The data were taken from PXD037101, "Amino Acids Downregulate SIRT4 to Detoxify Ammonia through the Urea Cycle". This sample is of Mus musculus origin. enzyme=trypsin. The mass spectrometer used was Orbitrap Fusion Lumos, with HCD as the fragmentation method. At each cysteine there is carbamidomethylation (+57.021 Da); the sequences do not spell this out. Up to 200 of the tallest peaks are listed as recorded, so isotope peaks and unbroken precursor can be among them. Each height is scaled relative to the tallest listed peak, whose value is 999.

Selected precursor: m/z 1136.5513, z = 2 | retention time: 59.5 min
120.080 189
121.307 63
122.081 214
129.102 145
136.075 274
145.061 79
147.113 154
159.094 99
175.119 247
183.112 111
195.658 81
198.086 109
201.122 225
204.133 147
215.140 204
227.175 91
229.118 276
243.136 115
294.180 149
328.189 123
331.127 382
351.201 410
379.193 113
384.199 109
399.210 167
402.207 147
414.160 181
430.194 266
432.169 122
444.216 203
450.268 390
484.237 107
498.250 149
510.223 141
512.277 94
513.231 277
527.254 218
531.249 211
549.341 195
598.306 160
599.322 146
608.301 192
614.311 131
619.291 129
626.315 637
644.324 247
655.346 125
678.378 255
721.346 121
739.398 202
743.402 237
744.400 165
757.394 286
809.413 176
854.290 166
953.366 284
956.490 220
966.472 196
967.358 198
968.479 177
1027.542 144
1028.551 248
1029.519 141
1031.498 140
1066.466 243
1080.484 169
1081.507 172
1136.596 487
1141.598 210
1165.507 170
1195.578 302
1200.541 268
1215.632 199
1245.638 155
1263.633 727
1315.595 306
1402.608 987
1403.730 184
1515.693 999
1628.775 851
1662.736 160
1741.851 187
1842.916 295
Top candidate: GSADVTIIISDEDFMEVVFGK
Match confidence: high, 99%
Also possible: none found
Theoretical neutral mass: 2271.0981 Da
Precursor mass error: -4.4 ppm
Bond coverage: 17 of 20
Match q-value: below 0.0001
Protein match: Peroxisomal multifunctional enzyme type 2 (Hsd17b4, P51660)
Location: 681-701
Protein's organism: Mus musculus
Observed mass: 2271.088 Da
Residues whose order the peaks leave open: G1-S2, A3-D4, E12-D13
Annotated peaks:
- 147.113: y1
- 204.133: y2
- 351.201: y3
- 450.268: y4
- 549.341: y5
- 678.378: y6
- 809.413: y7
- 956.490: y8
- 1200.541: y10
- 1315.595: y11
- 1402.608: y12
- 1515.693: y13
- 1628.775: y14
- 1741.851: y15
- 1842.916: y16
- 145.061: b2
- 331.127: b4
- 430.194: b5
- 531.249: b6
- 644.324: b7
- 757.394: b8
- 129.102: y1-H2O
- 198.086: b3-H2O
- 513.231: b6-H2O
- 626.315: b7-H2O
- 739.398: b8-H2O
- 183.112: int. VT-H2O
- 201.122: int. VT
- 215.140: int. TI
- 227.175: int. II
- 229.118: int. EV
- 120.080: immonium F